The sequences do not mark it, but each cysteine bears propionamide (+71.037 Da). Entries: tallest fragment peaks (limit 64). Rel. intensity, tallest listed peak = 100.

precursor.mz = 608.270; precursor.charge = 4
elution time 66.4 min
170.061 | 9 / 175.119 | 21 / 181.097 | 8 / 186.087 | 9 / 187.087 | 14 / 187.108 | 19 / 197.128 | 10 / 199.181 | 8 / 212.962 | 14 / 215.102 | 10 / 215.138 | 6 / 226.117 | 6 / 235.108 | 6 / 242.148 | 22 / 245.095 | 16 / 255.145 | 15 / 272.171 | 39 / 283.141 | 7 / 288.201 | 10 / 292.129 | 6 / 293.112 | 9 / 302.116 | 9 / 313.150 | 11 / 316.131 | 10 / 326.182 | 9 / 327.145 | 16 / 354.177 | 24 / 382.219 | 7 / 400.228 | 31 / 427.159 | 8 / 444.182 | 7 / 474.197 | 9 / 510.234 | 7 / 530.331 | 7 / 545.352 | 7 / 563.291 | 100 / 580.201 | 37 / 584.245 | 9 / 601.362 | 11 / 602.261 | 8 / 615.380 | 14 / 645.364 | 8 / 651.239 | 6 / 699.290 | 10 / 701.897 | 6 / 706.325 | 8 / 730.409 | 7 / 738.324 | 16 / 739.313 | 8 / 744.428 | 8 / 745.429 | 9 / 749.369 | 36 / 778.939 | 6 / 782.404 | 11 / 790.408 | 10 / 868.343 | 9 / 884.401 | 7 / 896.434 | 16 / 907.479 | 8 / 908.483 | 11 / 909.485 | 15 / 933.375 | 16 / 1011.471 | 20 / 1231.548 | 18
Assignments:
| m/z | ion |
|---|---|
| 175.12 | y1 +R |
| 272.17 | y2 +P |
| 400.23 | y3 +Q |
| 563.29 | y4 +Y |
| 749.37 | y5 +W |
| 896.43 | y6 +F |
| 1011.47 | y7 +D |
| 1231.55 | y9 +GY |
| 738.32 | y11++ +PM[Oxidation] |
| 474.20 | b4 |
| 602.26 | b5 +Q |
| 884.40 | b9 |
| 255.15 | y2-NH3 |
| 382.22 | y3-H2O |
| 706.33 | y11-CH4SO++ |
| 327.15 | b3-H2O |
| 584.25 | b5-H2O |
| 739.31 | b7-NH3 |
| 186.09 | internal-GGA |
| 226.12 | internal-QP |
| 245.10 | internal-PM[Oxidation] |
| 283.14 | internal-QPG |
| 292.13 | internal-YQ |
| 302.12 | internal-PM[Oxidation]G |
| 316.13 | internal-WE |
| 354.18 | internal-PGGAA |
| 580.20 | internal-PM[Oxidation]GYD |
Top hit: GTWEQPGGAAPM[Oxidation]GYDFWYQPR
Est. probability: 99%
Alternative assignments: none in contention
Chemical formula: C112H148N28O32S
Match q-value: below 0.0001
Species: Bos taurus
Order not fixed by the main ion series: G1-E4, P6-A9, P11-M12, G13-Y14

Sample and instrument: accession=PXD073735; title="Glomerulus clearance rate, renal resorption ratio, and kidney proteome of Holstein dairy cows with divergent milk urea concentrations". Sample source (organism): Bos taurus. Sample details: strain: German Holstein; material: kidney cortex and medulla; medium: total mixed ration, 15% crude protein. The protease here was trypsin. Tandem mass spectra were obtained on Q Exactive HF.